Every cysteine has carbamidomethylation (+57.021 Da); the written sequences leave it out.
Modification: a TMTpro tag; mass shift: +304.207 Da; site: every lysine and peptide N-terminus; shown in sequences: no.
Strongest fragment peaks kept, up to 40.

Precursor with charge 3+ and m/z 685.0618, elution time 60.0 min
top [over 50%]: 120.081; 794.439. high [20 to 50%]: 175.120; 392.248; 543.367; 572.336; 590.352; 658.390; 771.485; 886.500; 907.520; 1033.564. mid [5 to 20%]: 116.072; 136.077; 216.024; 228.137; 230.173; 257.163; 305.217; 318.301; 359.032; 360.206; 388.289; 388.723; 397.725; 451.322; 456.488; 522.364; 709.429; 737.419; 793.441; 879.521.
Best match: SPTFGLLFDIDGVLVR (99%)
Theoretical neutral mass: 2052.1580 Da
Precursor mass error: +2.7 ppm
Intensity explained: 78%
Cleavages seen: 11 of 15
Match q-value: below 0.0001
Protein: Haloacid dehalogenase-like hydrolase domain-containing 5 (Hdhd5, Q91WM2)
Annotated peaks:
- 794.439: b5
- 120.081: imm F
- 543.367: y5
- 907.520: b6
- 886.500: y8
- 1033.564: y9
- 175.120: y1
- 771.485: y7
- 590.352: b3
- 392.248: b1
- 658.390: y6
- 572.336: b3-H2O
- 737.419: b4
- 305.217: cleaved tag
- 257.163: y2-NH3

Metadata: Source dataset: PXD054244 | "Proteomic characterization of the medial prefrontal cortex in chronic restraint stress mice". organism=Mus musculus. Sample conditions: material: medial prefrontal cortex. Digested with trypsin. The mass spectrometer was Orbitrap Fusion Lumos.